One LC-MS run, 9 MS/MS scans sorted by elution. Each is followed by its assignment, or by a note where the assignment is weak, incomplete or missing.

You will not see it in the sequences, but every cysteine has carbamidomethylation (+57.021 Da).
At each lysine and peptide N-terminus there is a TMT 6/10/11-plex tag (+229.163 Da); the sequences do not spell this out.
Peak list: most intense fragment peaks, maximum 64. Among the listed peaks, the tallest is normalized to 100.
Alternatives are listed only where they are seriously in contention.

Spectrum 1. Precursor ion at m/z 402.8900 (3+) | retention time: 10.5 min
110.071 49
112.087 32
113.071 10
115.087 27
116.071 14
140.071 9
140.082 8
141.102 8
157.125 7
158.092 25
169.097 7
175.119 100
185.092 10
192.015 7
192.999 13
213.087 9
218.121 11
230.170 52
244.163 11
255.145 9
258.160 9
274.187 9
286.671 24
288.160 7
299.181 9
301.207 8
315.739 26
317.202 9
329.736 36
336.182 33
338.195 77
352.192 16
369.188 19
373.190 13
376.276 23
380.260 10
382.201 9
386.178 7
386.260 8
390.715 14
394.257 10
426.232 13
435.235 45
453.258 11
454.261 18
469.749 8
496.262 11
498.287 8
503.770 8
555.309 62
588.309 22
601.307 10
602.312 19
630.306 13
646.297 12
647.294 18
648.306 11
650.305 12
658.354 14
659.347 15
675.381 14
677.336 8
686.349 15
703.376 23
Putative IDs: no reliable match

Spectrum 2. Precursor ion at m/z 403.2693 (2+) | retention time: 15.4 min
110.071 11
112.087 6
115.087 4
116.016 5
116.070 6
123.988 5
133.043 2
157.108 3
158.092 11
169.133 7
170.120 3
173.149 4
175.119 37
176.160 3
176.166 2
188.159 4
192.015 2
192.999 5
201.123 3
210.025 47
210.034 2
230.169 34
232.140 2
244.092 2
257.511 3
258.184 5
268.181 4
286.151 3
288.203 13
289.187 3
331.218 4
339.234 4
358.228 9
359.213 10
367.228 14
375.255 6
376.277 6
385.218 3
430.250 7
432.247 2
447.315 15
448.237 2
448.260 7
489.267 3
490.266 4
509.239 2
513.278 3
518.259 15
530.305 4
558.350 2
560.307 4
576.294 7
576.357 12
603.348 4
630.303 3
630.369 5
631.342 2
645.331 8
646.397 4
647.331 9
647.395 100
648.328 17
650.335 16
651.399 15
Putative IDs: no peptide assigned

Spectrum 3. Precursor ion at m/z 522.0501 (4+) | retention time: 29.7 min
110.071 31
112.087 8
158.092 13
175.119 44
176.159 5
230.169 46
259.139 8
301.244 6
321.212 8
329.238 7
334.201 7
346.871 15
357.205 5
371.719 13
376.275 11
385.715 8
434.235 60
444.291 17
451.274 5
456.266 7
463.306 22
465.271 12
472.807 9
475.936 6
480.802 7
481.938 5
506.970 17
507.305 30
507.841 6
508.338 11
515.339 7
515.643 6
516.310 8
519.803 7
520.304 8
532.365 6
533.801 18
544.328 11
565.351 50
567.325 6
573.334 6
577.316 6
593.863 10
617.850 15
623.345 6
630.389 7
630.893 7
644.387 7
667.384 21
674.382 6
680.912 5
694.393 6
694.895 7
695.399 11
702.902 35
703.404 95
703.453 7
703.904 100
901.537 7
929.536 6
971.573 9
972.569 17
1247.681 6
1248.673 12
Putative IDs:
* RGQVTGTHLTNDISK (low)
Ions assigned:
110.071 31 imm. H
112.087 8 imm. R-NH3
158.092 13 ?
175.119 44 ?
176.159 5 ?
230.169 46 cleaved tag
259.139 8 ?
301.244 6 ?
321.212 8 ?
329.238 7 ?
334.201 7 ?
346.871 15 ?
357.205 5 ?
371.719 13 ?
376.275 11 y1
385.715 8 ?
434.235 60 ?
444.291 17 ?
451.274 5 ?
456.266 7 b7-H2O²⁺
463.306 22 y2
465.271 12 b7²⁺
472.807 9 ?
475.936 6 ?
480.802 7 ?
481.938 5 ?
506.970 17 ?
507.305 30 ?
507.841 6 ?
508.338 11 ?
515.339 7 ?
515.643 6 ?
516.310 8 ?
519.803 7 ?
520.304 8 ?
532.365 6 ?
533.801 18 b8²⁺
544.328 11 ?
565.351 50 ?
567.325 6 ?
573.334 6 ?
577.316 6 ?
593.863 10 ?
617.850 15 ?
623.345 6 ?
630.389 7 ?
630.893 7 ?
644.387 7 ?
667.384 21 ?
674.382 6 ?
680.912 5 ?
694.393 6 ?
694.895 7 ?
695.399 11 ?
702.902 35 ?
703.404 95 ?
703.453 7 ?
703.904 100 ?
901.537 7 a7
929.536 6 b7
971.573 9 ?
972.569 17 ?
1247.681 6 ?
1248.673 12 ?

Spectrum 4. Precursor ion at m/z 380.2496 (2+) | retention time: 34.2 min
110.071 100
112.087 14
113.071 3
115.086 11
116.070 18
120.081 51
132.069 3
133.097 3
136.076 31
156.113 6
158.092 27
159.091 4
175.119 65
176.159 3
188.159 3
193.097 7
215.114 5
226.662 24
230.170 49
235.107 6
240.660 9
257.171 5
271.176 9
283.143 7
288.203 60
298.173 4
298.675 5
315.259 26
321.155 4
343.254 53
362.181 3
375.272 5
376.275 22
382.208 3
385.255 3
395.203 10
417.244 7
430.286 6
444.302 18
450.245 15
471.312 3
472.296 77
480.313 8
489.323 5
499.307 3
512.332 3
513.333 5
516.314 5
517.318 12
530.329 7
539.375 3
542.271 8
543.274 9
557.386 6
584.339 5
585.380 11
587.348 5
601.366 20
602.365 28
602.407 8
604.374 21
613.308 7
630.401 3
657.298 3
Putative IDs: unassigned

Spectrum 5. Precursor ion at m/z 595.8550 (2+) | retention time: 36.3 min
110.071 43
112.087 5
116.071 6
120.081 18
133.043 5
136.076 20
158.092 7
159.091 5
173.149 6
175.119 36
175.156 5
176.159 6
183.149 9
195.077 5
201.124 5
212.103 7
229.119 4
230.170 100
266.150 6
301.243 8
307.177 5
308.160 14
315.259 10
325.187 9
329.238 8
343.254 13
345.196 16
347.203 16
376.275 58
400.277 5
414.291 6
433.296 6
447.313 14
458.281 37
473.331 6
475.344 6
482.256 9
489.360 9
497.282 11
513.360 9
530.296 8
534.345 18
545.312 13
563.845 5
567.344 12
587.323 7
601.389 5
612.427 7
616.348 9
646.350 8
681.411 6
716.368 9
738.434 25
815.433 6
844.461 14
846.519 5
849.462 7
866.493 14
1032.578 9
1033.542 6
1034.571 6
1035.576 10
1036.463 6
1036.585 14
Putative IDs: not identified

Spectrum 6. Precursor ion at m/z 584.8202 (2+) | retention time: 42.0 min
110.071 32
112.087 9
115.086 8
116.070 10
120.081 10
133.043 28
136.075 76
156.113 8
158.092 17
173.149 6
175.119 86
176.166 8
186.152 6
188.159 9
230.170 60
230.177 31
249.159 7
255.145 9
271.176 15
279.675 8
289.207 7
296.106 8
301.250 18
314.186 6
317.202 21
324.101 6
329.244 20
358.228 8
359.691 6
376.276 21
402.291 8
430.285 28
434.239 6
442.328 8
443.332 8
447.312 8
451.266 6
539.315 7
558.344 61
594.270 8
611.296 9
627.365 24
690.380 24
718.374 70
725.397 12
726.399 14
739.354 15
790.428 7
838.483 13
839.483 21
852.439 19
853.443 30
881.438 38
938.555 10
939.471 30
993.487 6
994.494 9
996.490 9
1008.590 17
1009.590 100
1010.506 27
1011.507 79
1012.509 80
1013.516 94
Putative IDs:
* SLQYLCR (very low)
* SLQYICR (very low)
Mass alone cannot separate the I and L versions.
Ions assigned (top candidate):
110.071 32 ?
112.087 9 imm. R-NH3
115.086 8 ?
116.070 10 ?
120.081 10 ?
133.043 28 imm. C(cam)
136.075 76 imm. Y
156.113 8 ?
158.092 17 y1-NH3
173.149 6 ?
175.119 86 y1
176.166 8 ?
186.152 6 ?
188.159 9 ?
230.170 60 cleaved tag
230.177 31 ?
249.159 7 ?
255.145 9 ?
271.176 15 ?
279.675 8 ?
289.207 7 a1
296.106 8 ?
301.250 18 ?
314.186 6 ?
317.202 21 b1
324.101 6 ?
329.244 20 ?
358.228 8 ?
359.691 6 ?
376.276 21 ?
402.291 8 a2
430.285 28 b2
434.239 6 ?
442.328 8 ?
443.332 8 ?
447.312 8 ?
451.266 6 ?
539.315 7 ?
558.344 61 b3
594.270 8 y4-NH3
611.296 9 y4
627.365 24 ?
690.380 24 ?
718.374 70 ?
725.397 12 ?
726.399 14 ?
739.354 15 y5
790.428 7 ?
838.483 13 ?
839.483 21 ?
852.439 19 y6
853.443 30 ?
881.438 38 ?
938.555 10 ?
939.471 30 ?
993.487 6 ?
994.494 9 ?
996.490 9 ?
1008.590 17 ?
1009.590 100 ?
1010.506 27 ?
1011.507 79 ?
1012.509 80 ?
1013.516 94 ?

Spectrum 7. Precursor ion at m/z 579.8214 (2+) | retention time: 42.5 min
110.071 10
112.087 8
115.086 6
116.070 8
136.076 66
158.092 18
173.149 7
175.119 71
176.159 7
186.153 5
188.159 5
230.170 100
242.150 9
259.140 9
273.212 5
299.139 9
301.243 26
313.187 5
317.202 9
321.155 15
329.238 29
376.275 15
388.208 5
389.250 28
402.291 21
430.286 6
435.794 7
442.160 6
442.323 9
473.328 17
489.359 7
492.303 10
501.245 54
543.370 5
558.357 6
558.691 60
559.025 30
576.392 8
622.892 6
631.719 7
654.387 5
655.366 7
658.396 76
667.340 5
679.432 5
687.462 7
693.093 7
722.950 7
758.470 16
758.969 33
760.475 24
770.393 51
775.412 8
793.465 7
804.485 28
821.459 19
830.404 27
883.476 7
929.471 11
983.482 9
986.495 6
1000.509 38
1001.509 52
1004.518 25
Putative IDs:
* VLTDYYR (moderate)
* VYYDLTR (very low)
The evidence is split between these peptides.
Ions assigned (top candidate):
110.071 10 ?
112.087 8 imm. R-NH3
115.086 6 ?
116.070 8 ?
136.076 66 imm. Y
158.092 18 y1-NH3
173.149 7 ?
175.119 71 y1
176.159 7 ?
186.153 5 ?
188.159 5 ?
230.170 100 cleaved tag
242.150 9 ?
259.140 9 ?
273.212 5 ?
299.139 9 ?
301.243 26 a1
313.187 5 ?
317.202 9 ?
321.155 15 y2-NH3
329.238 29 b1
376.275 15 ?
388.208 5 ?
389.250 28 ?
402.291 21 ?
430.286 6 ?
435.794 7 ?
442.160 6 DYY internal
442.323 9 b2
473.328 17 ?
489.359 7 ?
492.303 10 ?
501.245 54 y3
543.370 5 b3
558.357 6 ?
558.691 60 ?
559.025 30 ?
576.392 8 ?
622.892 6 ?
631.719 7 ?
654.387 5 ?
655.366 7 ?
658.396 76 b4
667.340 5 ?
679.432 5 ?
687.462 7 ?
693.093 7 ?
722.950 7 ?
758.470 16 ?
758.969 33 ?
760.475 24 ?
770.393 51 ?
775.412 8 ?
793.465 7 a5
804.485 28 ?
821.459 19 b5
830.404 27 y6
883.476 7 ?
929.471 11 ?
983.482 9 ?
986.495 6 ?
1000.509 38 ?
1001.509 52 ?
1004.518 25 ?

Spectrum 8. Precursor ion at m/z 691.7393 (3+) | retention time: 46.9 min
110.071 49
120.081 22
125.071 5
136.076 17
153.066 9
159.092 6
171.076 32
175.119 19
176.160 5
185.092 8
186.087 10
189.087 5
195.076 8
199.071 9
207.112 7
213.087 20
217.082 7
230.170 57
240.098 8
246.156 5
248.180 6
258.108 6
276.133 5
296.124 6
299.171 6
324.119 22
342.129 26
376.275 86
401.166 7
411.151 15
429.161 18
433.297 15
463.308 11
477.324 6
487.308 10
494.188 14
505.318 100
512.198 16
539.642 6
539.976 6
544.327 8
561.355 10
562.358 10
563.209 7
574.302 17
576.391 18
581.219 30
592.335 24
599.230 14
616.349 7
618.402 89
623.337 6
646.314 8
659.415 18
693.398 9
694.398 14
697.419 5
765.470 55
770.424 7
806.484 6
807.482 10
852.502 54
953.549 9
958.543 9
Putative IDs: unidentified

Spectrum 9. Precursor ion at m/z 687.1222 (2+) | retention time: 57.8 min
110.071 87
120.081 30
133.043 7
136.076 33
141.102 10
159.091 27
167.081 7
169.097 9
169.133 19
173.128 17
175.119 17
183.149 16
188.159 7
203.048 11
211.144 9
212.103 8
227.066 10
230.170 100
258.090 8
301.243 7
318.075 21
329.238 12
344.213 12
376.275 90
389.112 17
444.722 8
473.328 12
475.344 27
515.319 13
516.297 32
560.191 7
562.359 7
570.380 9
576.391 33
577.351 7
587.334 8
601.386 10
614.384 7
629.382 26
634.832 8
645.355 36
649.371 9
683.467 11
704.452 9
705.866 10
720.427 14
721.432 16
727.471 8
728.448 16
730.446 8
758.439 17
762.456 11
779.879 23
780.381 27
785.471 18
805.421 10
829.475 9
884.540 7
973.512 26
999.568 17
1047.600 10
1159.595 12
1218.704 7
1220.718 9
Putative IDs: unknown

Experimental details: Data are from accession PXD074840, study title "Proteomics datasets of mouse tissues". The sample was sourced from Mus musculus. Cleavage enzyme: trypsin. Spectra from Orbitrap Exploris 240, fragmentation method HCD.